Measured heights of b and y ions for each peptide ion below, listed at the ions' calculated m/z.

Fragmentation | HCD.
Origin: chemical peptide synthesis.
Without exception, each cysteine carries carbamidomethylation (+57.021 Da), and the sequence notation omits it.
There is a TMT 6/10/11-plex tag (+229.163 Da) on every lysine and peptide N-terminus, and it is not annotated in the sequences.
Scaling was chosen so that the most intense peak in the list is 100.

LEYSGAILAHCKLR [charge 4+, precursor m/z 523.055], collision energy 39
(175.1190 11.0)(y1) (288.2030 2.0)(y2) (314.8550 6.0)(y5(3+))
(323.2341 1.0)(y3(2+)) (338.5341 3.0)(y6(3+)) (343.2543 16.0)(b1)
(376.2287 6.0)(y7(3+)) (403.2494 10.0)(y4(2+)) (413.9234 3.0)(y8(3+))
(471.7789 31.0)(y5(2+)) (472.2969 78.0)(b2) (507.2974 70.0)(y6(2+))
(563.8395 100.0)(y7(2+)) (620.3815 36.0)(y8(2+)) (635.3602 26.0)(b3)
(645.4609 1.0)(y3) (655.9000 12.0)(y9(2+)) (684.4108 23.0)(y10(2+))
(722.3922 9.0)(b4) (727.9268 10.0)(y11(2+)) (779.4137 38.0)(b5)
(805.4916 4.0)(y4) (850.4508 29.0)(b6) (942.5505 3.0)(y5)
(963.5349 5.0)(b7) (1013.5876 3.0)(y6)

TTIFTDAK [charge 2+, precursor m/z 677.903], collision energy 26
(331.2179 19.0)(b1) (376.2757 9.0)(y1) (432.2656 11.0)(b2)
(447.3128 100.0)(y2) (545.3496 25.0)(b3) (562.3398 7.0)(y3)
(663.3875 16.0)(y4) (692.4180 14.0)(b4) (793.4657 4.0)(b5)
(810.4559 32.0)(y5) (908.4927 77.0)(b6) (923.5400 9.0)(y6)
(979.5298 5.0)(b7) (1024.5876 13.0)(y7)

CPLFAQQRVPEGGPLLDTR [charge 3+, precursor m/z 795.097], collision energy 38
(175.1190 10.0)(y1) (276.1666 100.0)(y2) (390.2009 25.0)(b1)
(391.1936 4.0)(y3) (487.2536 2.0)(b2) (600.3377 7.0)(b3)
(615.8344 9.0)(b8(2+)) (665.3686 3.0)(b9(2+)) (714.4145 1.0)(y6)
(719.3940 2.0)(y13(2+)) (747.4061 7.0)(b4) (771.4359 1.0)(y7)
(778.4163 3.0)(b11(2+)) (806.9270 1.0)(b12(2+)) (818.4432 5.0)(b5)
(828.4574 5.0)(y8) (835.4377 9.0)(b13(2+)) (883.9641 2.0)(b14(2+))
(892.4761 1.0)(y16(2+)) (940.5062 4.0)(b15(2+)) (946.5018 2.0)(b6)
(957.5000 1.0)(y9) (997.0482 1.0)(b16(2+)) (997.5446 8.0)(y18(2+))
(1054.5527 23.0)(y10) (1105.0854 1.0)(b18(2+)) (1153.6212 2.0)(y11)